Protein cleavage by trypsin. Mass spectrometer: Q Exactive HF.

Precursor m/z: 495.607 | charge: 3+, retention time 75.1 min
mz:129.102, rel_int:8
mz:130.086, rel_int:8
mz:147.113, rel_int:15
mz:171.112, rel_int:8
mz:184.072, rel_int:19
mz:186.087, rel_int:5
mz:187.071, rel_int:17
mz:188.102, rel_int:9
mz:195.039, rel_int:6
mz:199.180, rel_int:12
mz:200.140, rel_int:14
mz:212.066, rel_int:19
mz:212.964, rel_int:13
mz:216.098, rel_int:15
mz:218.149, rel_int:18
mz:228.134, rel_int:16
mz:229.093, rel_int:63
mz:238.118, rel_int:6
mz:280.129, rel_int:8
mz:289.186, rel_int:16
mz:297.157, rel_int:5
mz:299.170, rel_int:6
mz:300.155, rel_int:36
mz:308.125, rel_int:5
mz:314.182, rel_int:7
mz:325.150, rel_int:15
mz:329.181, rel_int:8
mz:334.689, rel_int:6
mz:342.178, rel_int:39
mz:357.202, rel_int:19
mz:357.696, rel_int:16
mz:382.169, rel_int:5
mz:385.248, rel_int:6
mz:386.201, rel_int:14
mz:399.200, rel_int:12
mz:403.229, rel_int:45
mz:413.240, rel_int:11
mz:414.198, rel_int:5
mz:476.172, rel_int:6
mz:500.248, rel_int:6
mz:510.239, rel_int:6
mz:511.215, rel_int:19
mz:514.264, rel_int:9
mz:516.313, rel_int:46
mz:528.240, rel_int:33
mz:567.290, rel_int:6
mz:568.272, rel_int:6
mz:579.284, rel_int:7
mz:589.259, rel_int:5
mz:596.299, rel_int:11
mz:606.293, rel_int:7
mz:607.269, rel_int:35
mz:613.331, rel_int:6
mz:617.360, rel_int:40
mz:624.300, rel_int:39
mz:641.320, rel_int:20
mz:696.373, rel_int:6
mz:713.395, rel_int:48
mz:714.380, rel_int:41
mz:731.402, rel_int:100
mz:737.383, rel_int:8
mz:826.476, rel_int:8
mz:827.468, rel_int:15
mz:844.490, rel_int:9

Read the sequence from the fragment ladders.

The neutral mass calculated from the precursor m/z 495.607 and charge 3+ is 1483.799 Da.

The y ions, taken from the C-terminus, build up from water plus a proton (19.018):
y1 147.113: +128.095 = K
y2 218.149: +71.036 = A
y3 289.186: +71.037 = A
y4 403.229: +114.043 = N
y5 516.313: +113.084 = L/I
y6 617.360: +101.047 = T
y7 731.402: +114.042 = N
y8 844.490: +113.088 = L/I
From the final y ion to the full peptide (MH+): 640.32 = an unresolved gap

Start at 1.007 (a proton) and follow the b series from the N-terminus:
b2 229.093: +228.086 = possibly M + P, or N + N
b3 342.178: +113.085 = L/I
b4 399.200: +57.022 = G
b5 528.240: +129.040 = E
b6 641.320: +113.080 = L/I

Combined: <228.086>LGELLNTLNAAK. These steps give only the mass of each gap. L is written for L/I.

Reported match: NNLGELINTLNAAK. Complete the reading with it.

NN accounts for the 228.086 gap (calc. 228.086).
Its calculated mass is 1483.799 Da, and the precursor gives 1483.799.

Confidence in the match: 99%
Assigned peaks:
mz,ion
147.113,y1
218.149,y2
289.186,y3
403.229,y4
516.313,y5
617.360,y6
731.402,y7
844.490,y8
229.093,b2
342.178,b3
399.200,b4
528.240,b5
641.320,b6
129.102,y1-H2O
130.086,y1-NH3
200.140,y2-H2O
386.201,y4-NH3
713.395,y7-H2O
714.380,y7-NH3
357.202,y7-H2O^2
357.696,y7-NH3^2
826.476,y8-H2O
827.468,y8-NH3
212.066,b2-NH3
325.150,b3-NH3
382.169,b4-NH3
511.215,b5-NH3
624.300,b6-NH3
737.383,b7-NH3
314.182,a3
500.248,a5
613.331,a6
171.112,internal LG
186.087,internal NA
187.071,internal GE
188.102,internal NT-CO
216.098,internal NT
228.134,internal NL
299.170,internal LNA
300.155,internal LGE
329.181,internal INT
413.240,internal LGEL
414.198,internal NLGE